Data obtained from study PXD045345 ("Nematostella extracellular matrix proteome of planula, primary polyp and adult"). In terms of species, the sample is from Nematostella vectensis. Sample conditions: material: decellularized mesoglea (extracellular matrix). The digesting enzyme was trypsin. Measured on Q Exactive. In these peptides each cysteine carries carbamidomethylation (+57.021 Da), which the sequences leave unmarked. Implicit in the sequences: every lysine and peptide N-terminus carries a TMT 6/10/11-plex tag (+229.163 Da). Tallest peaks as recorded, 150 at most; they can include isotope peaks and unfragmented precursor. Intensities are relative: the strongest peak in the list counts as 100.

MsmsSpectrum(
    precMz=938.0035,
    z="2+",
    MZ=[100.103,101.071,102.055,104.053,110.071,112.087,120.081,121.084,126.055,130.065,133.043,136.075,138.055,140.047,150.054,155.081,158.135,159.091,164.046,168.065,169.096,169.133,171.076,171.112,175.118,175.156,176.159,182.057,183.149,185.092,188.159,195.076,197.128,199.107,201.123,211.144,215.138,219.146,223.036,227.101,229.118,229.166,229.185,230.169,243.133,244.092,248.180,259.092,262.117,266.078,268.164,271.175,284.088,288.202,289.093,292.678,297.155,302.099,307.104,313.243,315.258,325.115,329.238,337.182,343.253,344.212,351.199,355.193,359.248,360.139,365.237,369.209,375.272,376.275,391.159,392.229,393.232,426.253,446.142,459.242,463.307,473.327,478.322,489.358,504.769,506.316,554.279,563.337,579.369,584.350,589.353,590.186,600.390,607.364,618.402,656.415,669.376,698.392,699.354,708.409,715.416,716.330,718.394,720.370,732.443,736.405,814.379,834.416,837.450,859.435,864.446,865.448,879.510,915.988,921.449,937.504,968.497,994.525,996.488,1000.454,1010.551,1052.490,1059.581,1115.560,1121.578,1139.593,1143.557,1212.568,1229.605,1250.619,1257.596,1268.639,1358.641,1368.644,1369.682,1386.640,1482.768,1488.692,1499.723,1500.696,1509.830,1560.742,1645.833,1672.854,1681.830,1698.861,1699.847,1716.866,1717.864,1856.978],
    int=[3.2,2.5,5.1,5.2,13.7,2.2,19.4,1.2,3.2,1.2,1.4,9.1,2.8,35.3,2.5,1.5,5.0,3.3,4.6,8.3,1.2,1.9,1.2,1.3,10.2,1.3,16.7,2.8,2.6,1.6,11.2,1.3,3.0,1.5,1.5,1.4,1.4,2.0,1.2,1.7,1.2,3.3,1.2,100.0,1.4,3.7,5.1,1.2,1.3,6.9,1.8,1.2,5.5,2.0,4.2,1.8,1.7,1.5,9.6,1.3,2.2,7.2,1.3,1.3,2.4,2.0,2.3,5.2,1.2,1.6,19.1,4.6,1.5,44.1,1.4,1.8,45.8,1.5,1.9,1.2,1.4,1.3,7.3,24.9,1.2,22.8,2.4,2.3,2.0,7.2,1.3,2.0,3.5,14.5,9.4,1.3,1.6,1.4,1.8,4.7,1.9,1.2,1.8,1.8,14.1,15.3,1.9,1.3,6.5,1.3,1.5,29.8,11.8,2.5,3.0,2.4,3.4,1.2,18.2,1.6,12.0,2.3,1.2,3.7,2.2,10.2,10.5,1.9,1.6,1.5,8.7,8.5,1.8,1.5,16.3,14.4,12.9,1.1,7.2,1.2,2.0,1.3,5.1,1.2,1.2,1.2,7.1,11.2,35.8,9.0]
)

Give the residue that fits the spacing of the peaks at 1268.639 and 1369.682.
Peak-to-peak difference 101.043; matches threonine (T), residue mass 101.048.

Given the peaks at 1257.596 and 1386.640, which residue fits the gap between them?
The residue mass of glutamate (E) is 129.043, which matches the gap of 129.044.

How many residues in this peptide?
Residue count: 11.

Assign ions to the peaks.
y1 = 376.28, y2 = 489.36, y3 = 618.40, y4 = 732.44, y5 = 879.51, y6 = 1010.55, y7 = 1139.59, y8 = 1268.64, y9 = 1369.68, y10 = 1482.77, b1 = 393.23, b2 = 506.32, b3 = 607.36, b4 = 736.41, b5 = 865.45, b6 = 996.49, b7 = 1143.56, b8 = 1257.60, b9 = 1386.64, b10 = 1499.72, y1-NH3 = 359.25, y3-H2O = 600.39, y4-NH3 = 715.42, y7-H2O = 1121.58, y8-H2O = 1250.62, b3-H2O = 589.35, b4-H2O = 718.39, a1 = 365.24, a2 = 478.32, a3 = 579.37, a4 = 708.41, a5 = 837.45, a6 = 968.50, a7 = 1115.56, a8 = 1229.61, a9 = 1358.64, internal LT-H2O = 197.13, internal LT = 215.14, internal EL = 243.13, internal NE = 244.09, internal EE = 259.09, internal FN = 262.12, internal TEE = 360.14, internal FNE = 391.16, Imm-E = 102.06, Imm-M = 104.05, Imm-F = 120.08, Imm-Y = 136.08, tag ion = 230.17, Imm-F 13C = 121.08

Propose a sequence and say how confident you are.
- YLTEEMFNELK - firm, 99%

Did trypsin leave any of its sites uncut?
None.

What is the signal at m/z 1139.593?
The peak at m/z 1139.593 comes from y7, that is, the last 7 residues (EMFNELK), charge 1+.

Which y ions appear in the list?
y1, y2, y3, y4, y5, y6, y7, y8, y9 and y10.

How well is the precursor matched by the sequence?
With a calculated m/z of 938.0023, the error comes to +1.2 ppm.